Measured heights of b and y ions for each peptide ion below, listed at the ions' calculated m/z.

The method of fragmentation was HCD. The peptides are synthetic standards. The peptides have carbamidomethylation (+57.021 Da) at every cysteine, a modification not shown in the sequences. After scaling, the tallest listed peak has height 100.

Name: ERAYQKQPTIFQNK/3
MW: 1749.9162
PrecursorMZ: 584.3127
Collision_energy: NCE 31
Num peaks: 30
147.113 7 y1
195.111 11 y3 2+
261.156 11 y2
286.151 3 b2
324.659 1 b5 2+
357.188 2 b3
375.711 1 y6 2+
388.706 5 b6 2+
389.214 10 y3
424.237 52 y7 2+
452.735 97 b7 2+
488.267 2 y8 2+
501.262 7 b8 2+
520.251 14 b4
536.283 28 y4
551.786 3 b9 2+
552.314 3 y9 2+
608.328 6 b10 2+
648.310 38 b5
649.367 13 y5
681.862 3 b11 2+
733.394 2 y12 2+
745.891 3 b12 2+
750.414 12 y6
776.405 62 b6
802.913 2 b13 2+
847.467 100 y7
904.464 20 b7
975.526 2 y8
1103.621 1 y9

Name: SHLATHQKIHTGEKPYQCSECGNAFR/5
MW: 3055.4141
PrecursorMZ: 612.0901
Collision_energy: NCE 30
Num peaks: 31
175.119 22 y1
225.098 79 b2
322.187 34 y2
324.167 3 b6 2+
338.182 23 b3
362.663 21 y6 2+
385.212 5 b10 3+
388.196 3 b7 2+
393.224 61 y3
409.219 9 b4
437.902 3 b12 3+
452.243 4 b8 2+
480.916 9 b13 3+
507.267 52 y4
508.785 3 b9 2+
510.267 3 b5
564.289 100 y5
577.315 18 b10 2+
610.320 4 b16 3+
627.839 5 b11 2+
647.326 15 b6
653.006 9 b17 3+
706.350 12 b18 3+
720.871 15 b13 2+
724.320 99 y6
735.360 11 b19 3+
778.375 19 b20 3+
784.918 5 b14 2+
853.362 28 y7
940.394 17 y8
1100.425 5 y9

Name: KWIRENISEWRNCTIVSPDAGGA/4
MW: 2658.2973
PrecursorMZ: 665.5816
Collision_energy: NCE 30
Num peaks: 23
147.076 100 y2
204.098 41 y3
275.135 15 y4
343.194 7 b8 3+
414.230 7 b6 2+
487.215 22 y6
538.283 19 b12 3+
574.247 10 y7
591.627 9 b13 3+
625.309 75 b14 3+
663.004 57 b15 3+
696.027 31 b16 3+
725.037 48 b17 3+
757.388 10 b18 3+
795.730 7 b19 3+
819.409 8 b20 3+
827.452 8 b6
838.417 10 b21 3+
937.460 32 b14 2+
994.002 94 b15 2+
1043.536 94 b16 2+
1087.052 52 b17 2+
1193.092 14 b19 2+

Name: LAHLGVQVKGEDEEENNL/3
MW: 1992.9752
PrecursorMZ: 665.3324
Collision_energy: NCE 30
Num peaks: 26
132.102 35 y1
185.128 6 b2
246.145 29 y2
296.184 1 b6 2+
322.187 100 b3
360.214 8 b7 2+
409.748 3 b8 2+
435.271 44 b4
473.795 3 b9 2+
492.293 19 b5
502.306 4 b10 2+
566.827 19 b11 2+
591.361 36 b6
624.341 41 b12 2+
688.862 45 b13 2+
719.420 40 b7
753.383 54 b14 2+
817.905 40 b15 2+
818.488 36 b8
874.926 26 b16 2+
931.948 8 b17 2+
940.953 3 y17 2+
946.583 7 b9
1132.647 3 b11
1247.674 4 b12
1376.717 2 b13

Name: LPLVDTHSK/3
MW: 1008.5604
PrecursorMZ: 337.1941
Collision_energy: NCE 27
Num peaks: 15
147.113 10 y1
186.106 8 y3 2+
211.144 57 b2
234.145 23 y2
236.629 54 y4 2+
294.143 3 y5 2+
324.228 2 b3
343.677 23 y6 2+
371.204 19 y3
400.219 19 y7 2+
448.745 45 y8 2+
472.251 37 y4
587.278 87 y5
686.347 100 y6
799.431 46 y7

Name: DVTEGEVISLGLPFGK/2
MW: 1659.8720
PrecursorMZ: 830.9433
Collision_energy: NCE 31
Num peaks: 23
147.113 4 y1
204.134 14 y2
215.103 16 b2
316.150 10 b3
351.203 7 y3
445.193 4 b4
448.255 100 y4
502.214 6 b5
561.340 10 y5
618.361 30 y6
631.257 20 b6
730.325 13 b7
731.445 13 y7
818.477 43 y8
843.409 5 b8
930.441 3 b9
931.561 39 y9
1030.630 23 y10
1100.547 3 b11
1159.672 7 y11
1216.694 25 y12
1345.736 7 y13
1446.784 5 y14

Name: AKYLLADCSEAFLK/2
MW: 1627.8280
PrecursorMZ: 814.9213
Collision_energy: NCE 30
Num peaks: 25
147.113 17 y1
200.139 63 b2
260.197 18 y2
363.203 41 b3
388.221 1 b7 2+
407.265 17 y3
476.287 32 b4
478.302 22 y4
577.282 2 y10 2+
589.371 22 b5
607.345 6 y5
660.408 10 b6
694.377 9 y6
775.435 6 b7
779.403 7 y13 2+
854.408 24 y7
969.435 43 y8
1040.472 100 y9
1151.540 4 b10
1153.556 69 y10
1222.577 5 b11
1266.640 42 y11
1369.646 9 b12
1429.703 41 y12
1482.730 3 b13

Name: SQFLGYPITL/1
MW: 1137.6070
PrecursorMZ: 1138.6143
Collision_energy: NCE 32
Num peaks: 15
132.102 1 y1
216.098 43 b2
233.150 29 y2
346.234 4 y3
363.166 42 b3
443.286 100 y4
476.250 6 b4
533.272 19 b5
606.350 14 y5
663.371 2 y6
696.335 13 b6
776.455 1 y7
793.388 3 b7
906.472 1 b8
1007.520 1 b9

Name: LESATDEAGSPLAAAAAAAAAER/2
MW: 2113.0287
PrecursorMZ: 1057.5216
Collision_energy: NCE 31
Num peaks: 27
175.119 10 y1
243.134 8 b2
304.162 3 y2
330.166 5 b3
375.199 6 y3
446.236 7 y4
517.273 10 y5
588.310 7 y6
617.278 4 b6
659.347 9 y7
730.384 12 y8
746.320 5 b7
801.421 16 y9
817.357 4 b8
872.458 22 y10
943.496 17 y11
961.411 3 b10
1056.580 3 y12
1153.632 100 y13
1240.664 19 y14
1242.585 4 b13
1297.686 50 y15
1368.723 27 y16
1497.766 9 y17
1597.770 12 b18
1612.792 9 y18
1713.840 4 y19